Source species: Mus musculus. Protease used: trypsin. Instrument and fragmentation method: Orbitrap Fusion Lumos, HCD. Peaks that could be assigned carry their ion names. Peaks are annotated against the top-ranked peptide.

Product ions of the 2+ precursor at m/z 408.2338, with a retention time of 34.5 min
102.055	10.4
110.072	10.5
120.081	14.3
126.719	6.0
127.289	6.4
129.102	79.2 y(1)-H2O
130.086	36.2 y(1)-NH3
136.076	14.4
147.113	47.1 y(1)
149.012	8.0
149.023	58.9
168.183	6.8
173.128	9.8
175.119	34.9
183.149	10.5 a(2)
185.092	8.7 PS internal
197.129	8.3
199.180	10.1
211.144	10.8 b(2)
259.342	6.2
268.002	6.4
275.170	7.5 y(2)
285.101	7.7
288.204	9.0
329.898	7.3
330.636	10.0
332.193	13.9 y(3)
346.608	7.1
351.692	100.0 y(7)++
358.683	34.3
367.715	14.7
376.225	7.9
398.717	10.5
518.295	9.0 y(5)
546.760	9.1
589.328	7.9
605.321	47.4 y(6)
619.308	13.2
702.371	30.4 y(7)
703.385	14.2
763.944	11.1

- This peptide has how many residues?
  Number of residues: 8.

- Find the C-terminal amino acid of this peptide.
  It is lysine (K).

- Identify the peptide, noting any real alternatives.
  LPSSVGQK
How sure: 99%
Other contenders: none in contention